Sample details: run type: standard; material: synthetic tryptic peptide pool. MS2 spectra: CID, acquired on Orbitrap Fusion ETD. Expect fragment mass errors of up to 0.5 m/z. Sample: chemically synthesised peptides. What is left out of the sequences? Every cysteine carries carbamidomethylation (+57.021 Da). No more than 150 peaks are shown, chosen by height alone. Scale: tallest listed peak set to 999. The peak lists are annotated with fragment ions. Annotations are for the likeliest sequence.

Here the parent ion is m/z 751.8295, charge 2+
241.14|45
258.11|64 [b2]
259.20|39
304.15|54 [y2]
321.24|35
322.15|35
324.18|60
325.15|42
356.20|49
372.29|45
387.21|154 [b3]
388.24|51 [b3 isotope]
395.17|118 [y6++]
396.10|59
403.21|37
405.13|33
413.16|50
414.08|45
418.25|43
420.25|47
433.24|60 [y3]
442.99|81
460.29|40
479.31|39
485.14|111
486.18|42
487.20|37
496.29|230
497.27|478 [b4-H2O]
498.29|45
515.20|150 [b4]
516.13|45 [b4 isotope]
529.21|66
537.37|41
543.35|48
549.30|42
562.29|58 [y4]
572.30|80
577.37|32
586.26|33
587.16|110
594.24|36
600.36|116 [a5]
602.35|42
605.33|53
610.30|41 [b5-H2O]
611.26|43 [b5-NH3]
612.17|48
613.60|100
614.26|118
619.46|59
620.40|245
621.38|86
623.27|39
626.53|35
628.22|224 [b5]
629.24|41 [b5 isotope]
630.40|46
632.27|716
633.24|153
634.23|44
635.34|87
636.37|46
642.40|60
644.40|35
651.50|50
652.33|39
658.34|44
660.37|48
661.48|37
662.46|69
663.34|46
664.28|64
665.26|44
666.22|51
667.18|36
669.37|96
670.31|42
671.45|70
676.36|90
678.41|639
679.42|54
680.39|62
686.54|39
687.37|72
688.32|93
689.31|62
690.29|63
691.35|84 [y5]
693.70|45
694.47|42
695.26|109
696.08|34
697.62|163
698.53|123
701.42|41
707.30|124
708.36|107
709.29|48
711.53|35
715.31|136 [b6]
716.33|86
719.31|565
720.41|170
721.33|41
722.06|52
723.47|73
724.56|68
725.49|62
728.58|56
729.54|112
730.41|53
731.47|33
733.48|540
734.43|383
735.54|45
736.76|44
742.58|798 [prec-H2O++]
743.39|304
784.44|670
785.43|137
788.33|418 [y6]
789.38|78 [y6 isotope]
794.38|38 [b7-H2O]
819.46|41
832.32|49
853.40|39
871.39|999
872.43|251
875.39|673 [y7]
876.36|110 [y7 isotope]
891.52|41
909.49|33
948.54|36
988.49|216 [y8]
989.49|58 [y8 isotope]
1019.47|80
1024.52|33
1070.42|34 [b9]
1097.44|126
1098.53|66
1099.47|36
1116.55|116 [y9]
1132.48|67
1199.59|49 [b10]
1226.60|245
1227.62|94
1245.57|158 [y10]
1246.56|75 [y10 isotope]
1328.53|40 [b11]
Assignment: PCEQISPEEEER
Confidence: near certain, 99%
Mods: only the fixed ones | Formula: C60H95N17O26S | Monoisotopic mass: 1501.6355 Da | Matched intensity: 28% | Bonds covered: 10 of 11 | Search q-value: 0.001 | Neutral mass: 1501.644 Da | Residues whose order the peaks leave open: P1-C2